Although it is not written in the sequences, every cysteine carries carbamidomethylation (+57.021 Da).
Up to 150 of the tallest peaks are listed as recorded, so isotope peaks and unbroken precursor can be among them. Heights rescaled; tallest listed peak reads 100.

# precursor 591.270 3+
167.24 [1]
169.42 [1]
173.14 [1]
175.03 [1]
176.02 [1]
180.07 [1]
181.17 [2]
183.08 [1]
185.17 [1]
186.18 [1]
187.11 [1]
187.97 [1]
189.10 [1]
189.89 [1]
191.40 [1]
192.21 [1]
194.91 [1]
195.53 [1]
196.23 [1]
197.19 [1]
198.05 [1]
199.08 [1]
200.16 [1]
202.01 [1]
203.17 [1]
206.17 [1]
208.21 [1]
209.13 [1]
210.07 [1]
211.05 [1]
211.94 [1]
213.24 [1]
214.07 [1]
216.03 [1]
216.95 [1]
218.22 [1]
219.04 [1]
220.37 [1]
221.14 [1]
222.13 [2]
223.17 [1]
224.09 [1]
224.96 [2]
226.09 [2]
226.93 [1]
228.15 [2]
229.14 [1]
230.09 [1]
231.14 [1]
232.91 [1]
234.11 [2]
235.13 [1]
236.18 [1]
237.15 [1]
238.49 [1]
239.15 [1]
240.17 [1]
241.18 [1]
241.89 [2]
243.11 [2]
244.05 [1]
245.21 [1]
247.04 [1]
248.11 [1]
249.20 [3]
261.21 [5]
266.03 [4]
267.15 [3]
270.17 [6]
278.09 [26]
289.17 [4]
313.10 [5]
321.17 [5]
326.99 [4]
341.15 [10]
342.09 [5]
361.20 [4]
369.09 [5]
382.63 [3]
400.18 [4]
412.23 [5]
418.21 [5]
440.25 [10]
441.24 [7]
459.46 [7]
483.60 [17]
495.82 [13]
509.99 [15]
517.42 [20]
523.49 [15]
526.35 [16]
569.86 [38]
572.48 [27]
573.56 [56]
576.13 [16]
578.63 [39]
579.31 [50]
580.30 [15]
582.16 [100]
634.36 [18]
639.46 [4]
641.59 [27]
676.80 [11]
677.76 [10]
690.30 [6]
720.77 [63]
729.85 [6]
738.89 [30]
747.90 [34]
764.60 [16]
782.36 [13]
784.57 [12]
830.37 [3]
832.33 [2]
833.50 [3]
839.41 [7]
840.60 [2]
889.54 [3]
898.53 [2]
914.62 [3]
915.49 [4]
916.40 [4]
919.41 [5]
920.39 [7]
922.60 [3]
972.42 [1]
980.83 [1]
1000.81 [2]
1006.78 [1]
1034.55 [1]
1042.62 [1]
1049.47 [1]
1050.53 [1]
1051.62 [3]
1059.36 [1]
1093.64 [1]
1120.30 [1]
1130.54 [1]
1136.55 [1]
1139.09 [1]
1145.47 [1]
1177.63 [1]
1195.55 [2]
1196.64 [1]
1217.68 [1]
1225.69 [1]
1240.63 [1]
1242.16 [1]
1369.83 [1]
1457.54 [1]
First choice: HVEASGGSGPGDSGPSDPR(+6.02), 99%
PTMs: a heavy SILAC label on R19 | Formula: C64[13C]6H108N24O30 | Matched intensity: 26% | Backbone bonds with an ion: 7 of 18 | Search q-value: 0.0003 | Source protein: Zinc finger CCCH domain-containing protein 4 (ZC3H4, Q9UPT8) | Protein positions: 873-891 | Organism: Homo sapiens | Neutral mass: 1770.788 Da
Annotated peaks: y2-NH3 = 261.21, y2 = 278.09, y5^2 = 289.17, y7^2 = 361.20, b9-H2O^2 = 382.63, b10^2 = 440.25, y10^2 = 495.82, b12-H2O^2 = 517.42, b12^2 = 526.35, b13^2 = 569.86, y6 = 634.36, b16^2 = 690.30, b17-H2O^2 = 738.89, b17^2 = 747.90, b9 = 782.36, b12 = 1051.62

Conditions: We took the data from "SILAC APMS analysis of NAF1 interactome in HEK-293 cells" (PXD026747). The sample material stems from Homo sapiens. Sample conditions: strain: Flp-In T-REx 293; material: cells; time: 3 h induction. enzyme=trypsin. MS used: LTQ Orbitrap Elite. Low-resolution MS/MS; allow 0.5 m/z on fragment masses.